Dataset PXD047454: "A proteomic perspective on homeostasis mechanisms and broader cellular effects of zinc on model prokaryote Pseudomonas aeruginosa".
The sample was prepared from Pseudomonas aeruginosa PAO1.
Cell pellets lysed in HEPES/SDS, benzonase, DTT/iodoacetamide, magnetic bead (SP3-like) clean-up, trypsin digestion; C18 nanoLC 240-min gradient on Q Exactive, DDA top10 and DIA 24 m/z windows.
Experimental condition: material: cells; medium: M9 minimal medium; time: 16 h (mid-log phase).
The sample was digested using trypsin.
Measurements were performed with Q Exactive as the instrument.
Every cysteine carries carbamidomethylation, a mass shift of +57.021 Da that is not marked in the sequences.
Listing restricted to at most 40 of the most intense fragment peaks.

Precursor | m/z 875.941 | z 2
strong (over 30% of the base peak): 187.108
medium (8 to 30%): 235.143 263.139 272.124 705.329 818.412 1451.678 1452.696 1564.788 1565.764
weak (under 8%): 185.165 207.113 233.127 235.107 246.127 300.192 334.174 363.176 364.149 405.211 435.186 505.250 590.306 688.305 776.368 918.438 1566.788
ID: VYAEAAAAPGHANLDIPA (prob. 0.60)
Measured neutral mass: 1749.867 Da
Peak assignments: y2 (187.108); b15 (1451.678); b2 (263.139); a2 (235.143); b16 (1564.788); int AEA (272.124); b3 (334.174); int APGH (363.176); int YAEA (435.186); int PGHANL (590.306); int YAE (364.149); int YA-CO (207.113); y3 (300.192); int YA (235.107)